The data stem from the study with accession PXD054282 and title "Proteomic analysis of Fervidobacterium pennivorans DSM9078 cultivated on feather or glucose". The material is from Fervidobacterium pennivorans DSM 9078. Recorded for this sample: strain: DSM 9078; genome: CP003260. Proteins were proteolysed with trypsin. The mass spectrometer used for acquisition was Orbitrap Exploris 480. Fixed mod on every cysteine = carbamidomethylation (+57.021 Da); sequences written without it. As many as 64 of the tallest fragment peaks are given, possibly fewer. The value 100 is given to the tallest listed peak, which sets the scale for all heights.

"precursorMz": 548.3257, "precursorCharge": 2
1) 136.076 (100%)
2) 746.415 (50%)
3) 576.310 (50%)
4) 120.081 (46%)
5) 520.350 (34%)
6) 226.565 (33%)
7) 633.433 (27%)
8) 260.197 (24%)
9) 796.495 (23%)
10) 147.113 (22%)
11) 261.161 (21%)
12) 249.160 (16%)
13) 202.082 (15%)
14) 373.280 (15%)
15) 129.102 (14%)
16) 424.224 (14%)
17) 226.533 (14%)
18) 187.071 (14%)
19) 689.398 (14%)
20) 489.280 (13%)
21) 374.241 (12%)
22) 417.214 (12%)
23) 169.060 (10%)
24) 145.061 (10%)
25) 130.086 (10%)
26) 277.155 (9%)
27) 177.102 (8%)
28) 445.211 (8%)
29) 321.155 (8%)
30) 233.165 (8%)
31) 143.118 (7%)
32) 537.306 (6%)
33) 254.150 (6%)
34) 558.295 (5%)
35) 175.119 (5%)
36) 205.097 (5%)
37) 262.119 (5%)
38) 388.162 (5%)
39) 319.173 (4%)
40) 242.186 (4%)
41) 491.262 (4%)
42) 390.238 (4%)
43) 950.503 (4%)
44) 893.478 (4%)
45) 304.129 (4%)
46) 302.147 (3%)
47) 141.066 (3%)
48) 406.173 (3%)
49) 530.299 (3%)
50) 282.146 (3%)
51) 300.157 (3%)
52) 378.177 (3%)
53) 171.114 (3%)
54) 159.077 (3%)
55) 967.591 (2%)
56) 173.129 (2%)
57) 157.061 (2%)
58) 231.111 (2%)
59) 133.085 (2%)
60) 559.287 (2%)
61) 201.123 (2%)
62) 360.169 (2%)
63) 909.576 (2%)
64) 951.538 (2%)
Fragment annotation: 136.076 is Imm-Y, 120.081 is Imm-F, 520.350 is y4, 633.433 is y5, 260.197 is y2, 796.495 is y6, 147.113 is y1, 261.161 is int IF, 249.160 is int LY-CO, 373.280 is y3, 129.102 is y1-H2O, 424.224 is int YIF, 187.071 is b2, 374.241 is int IFL, 169.060 is b2-H2O, 130.086 is y1-NH3, 277.155 is int LY, 445.211 is b4-H2O, 233.165 is int IF-CO, 143.118 is int GL-CO, 537.306 is int LYIF, 558.295 is b5-H2O, 242.186 is y2-H2O, 390.238 is y6-NH3++, 282.146 is b3-H2O, 300.157 is b3, 171.114 is int GL, 159.077 is a2, 909.576 is y7
First choice: EGLYIFLLK (confidence 99%)
PTMs: none; Theoretical neutral mass: 1094.6376 Da; Explained intensity: 60%; Cleavages seen: 7 of 8; Protein's organism: Fervidobacterium pennivorans; Residues whose order the peaks leave open: E1-G2